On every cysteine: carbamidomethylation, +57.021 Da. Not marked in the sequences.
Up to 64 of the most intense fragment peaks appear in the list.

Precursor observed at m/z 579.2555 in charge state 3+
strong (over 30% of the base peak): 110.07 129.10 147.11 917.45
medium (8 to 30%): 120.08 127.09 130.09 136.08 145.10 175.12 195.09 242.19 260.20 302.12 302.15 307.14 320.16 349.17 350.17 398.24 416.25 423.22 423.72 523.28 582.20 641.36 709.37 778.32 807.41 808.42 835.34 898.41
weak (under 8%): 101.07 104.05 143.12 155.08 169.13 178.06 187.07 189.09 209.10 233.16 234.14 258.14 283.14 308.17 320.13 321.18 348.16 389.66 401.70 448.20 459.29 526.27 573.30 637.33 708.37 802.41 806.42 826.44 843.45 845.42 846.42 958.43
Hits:
1) TSIRDPCAGPVCDCK: 90%
Modified residues: only the fixed ones; Elemental formula: C68H114N22O25S3; Mass error: -2.4 ppm; Intensity explained: 27%; Protein match: Voltage-dependent calcium channel subunit alpha-2/delta-1 (CACNA2D1, P54289); Protein positions: 828-842; Observed mass: 1734.745 Da; Order not fixed by the main ion series: T1-S2, I3-D5, P6-A8, P10-V11, C12-D13
Assignments: 147.11 [y1 +K]; 307.14 [y2 +C]; 582.20 [y4 +CD]; 778.32 [y6 +PV]; 389.66 [y6²⁺]; 835.34 [y7 +G]; 189.09 [b2 +TS]; 573.30 [b5 +IRD]; 958.43 [b9]; 129.10 [y1-H2O]; 130.09 [y1-NH3]

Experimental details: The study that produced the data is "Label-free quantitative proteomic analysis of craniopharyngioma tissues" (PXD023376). The sample was sourced from Homo sapiens. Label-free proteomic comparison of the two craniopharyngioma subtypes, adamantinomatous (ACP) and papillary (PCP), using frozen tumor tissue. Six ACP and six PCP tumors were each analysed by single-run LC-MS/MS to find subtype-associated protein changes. Recorded for this sample: material: tumor tissue; clinical group: adamantinomatous craniopharyngioma. Proteins were subjected to digestion with trypsin. Spectra were recorded on Q Exactive Plus using HCD fragmentation.